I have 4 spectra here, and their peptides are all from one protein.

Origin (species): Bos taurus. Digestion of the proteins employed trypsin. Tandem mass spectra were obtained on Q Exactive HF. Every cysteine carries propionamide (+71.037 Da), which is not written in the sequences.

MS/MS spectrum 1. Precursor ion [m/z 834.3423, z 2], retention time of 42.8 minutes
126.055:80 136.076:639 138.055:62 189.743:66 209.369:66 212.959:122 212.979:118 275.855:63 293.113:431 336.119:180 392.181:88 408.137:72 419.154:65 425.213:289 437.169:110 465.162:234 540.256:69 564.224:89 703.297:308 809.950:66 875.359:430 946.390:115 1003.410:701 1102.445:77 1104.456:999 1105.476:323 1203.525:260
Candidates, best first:
1. GDYEVTGAGDYDYSR: 99%
Assignments:
* 425.213 = y3
* 703.297 = y5
* 875.359 = y7
* 946.390 = y8
* 1003.410 = y9
* 1104.456 = y10
* 1203.525 = y11
* 336.119 = b3
* 465.162 = b4
* 564.224 = b5
* 437.169 = a4
* 293.113 = internal YE
* 392.181 = internal YEV
* 408.137 = internal DYE
* 136.076 = imm Y

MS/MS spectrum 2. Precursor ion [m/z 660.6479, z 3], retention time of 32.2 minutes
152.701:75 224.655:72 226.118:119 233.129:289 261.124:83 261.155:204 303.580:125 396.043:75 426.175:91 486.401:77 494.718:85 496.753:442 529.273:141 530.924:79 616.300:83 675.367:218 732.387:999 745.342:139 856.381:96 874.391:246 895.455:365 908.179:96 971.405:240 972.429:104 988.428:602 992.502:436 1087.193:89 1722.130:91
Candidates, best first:
1. KNQASSEENPYGSVDLNK: 99%
Assignments:
* 261.155 = y2
* 675.367 = y6
* 732.387 = y7
* 895.455 = y8
* 992.502 = y9
* 496.753 = y9++
* 529.273 = b5
* 616.300 = b6
* 745.342 = b7
* 874.391 = b8
* 988.428 = b9
* 494.718 = b9++
* 226.118 = b2-NH3
* 856.381 = b8-H2O
* 971.405 = b9-NH3
* 233.129 = internal PY-CO
* 261.124 = internal PY

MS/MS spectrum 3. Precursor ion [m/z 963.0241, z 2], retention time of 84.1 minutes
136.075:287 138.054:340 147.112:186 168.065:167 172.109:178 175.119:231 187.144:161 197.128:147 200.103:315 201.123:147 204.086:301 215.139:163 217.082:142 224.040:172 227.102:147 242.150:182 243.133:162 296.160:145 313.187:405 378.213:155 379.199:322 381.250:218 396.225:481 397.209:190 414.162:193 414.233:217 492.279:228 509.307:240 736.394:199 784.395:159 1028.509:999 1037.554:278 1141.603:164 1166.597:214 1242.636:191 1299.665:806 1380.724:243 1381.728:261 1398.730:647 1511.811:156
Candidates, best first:
1. QALTIVGTLPFTYMLEK: 99%
Assignments:
* 147.112 = y1
* 784.395 = y6
* 1028.509 = y8
* 1141.603 = y9
* 1242.636 = y10
* 1299.665 = y11
* 1398.730 = y12
* 1511.811 = y13
* 200.103 = b2
* 313.187 = b3
* 414.233 = b4
* 1380.724 = y12-H2O
* 296.160 = b3-NH3
* 396.225 = b4-H2O
* 397.209 = b4-NH3
* 509.307 = b5-H2O
* 172.109 = a2
* 187.144 = internal LT-CO
* 197.128 = internal LT-H2O
* 215.139 = internal LT
* 243.133 = internal LE
* 136.075 = imm Y
* 1381.728 = y12-H2O M+1

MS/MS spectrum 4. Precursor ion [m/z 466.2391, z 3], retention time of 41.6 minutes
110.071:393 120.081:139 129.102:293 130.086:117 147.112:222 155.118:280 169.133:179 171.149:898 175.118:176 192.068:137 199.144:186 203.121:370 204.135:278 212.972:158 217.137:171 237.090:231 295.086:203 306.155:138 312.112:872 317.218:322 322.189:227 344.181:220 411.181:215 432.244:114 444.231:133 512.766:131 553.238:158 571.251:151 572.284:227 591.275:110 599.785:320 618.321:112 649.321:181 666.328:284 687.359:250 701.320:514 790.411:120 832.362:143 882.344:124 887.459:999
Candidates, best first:
1. VVCHPTAWDLGK: 99%
Assignments:
* 147.112 = y1
* 204.135 = y2
* 317.218 = y3
* 432.244 = y4
* 618.321 = y5
* 790.411 = y7
* 887.459 = y8
* 444.231 = y8++
* 512.766 = y9++
* 599.785 = y10++
* 649.321 = y11++
* 199.144 = b2
* 129.102 = y1-H2O
* 130.086 = y1-NH3
* 591.275 = y10-NH3++
* 171.149 = a2
* 312.112 = internal CH
* 411.181 = internal VCH
* 571.251 = internal PTAWD
* 110.071 = imm H

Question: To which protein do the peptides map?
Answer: Angiotensin-converting enzyme 2 (ACE2, Q58DD0).

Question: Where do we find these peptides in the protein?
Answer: GDYEVTGAGDYDYSR (204-218), VVCHPTAWDLGK (341-352), QALTIVGTLPFTYMLEK (441-457), KNQASSEENPYGSVDLNK (770-787).

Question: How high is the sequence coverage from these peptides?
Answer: They cover 62 of 804 residues (8%).